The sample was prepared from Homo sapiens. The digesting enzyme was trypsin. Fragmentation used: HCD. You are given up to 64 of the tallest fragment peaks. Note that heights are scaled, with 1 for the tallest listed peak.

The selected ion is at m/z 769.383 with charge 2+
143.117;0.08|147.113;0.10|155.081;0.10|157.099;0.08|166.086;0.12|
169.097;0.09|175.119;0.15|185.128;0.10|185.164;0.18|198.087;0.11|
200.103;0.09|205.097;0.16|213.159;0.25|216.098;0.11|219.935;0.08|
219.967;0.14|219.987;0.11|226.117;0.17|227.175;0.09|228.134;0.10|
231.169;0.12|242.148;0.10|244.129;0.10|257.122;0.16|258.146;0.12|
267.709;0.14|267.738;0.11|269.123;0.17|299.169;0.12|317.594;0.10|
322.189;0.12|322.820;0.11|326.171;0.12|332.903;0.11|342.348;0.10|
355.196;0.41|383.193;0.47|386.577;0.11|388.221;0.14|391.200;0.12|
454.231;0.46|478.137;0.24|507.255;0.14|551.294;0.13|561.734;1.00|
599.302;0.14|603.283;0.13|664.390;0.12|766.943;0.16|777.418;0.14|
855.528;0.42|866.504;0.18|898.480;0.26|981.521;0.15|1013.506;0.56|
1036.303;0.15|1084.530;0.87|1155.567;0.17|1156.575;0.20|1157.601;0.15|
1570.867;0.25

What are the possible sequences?
[-17.0265]-QASLAADFSITQFR
Confidence: 0.99

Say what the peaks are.
155.081 a2 | 175.119 y1 | 322.189 y2 | 355.196 a4 | 383.193 b4 | 454.231 b5 | 507.255 y8++ | 551.294 y4 | 664.390 y5 | 898.480 y7 | 1013.506 y8 | 1084.530 y9 | 1155.567 y10 | 1156.575 y10 M+1

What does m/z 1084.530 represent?
The ion at m/z 1084.530 is y9, corresponding to the last 9 residues (ADFSITQFR), charge 1+.

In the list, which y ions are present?
y1, y2, y4, y5, y7, y8, y9 and y10.

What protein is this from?
Probable phospholipid-transporting ATPase IIB (ATP9B, O43861), residues 898 to 911.

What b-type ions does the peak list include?
b4 and b5.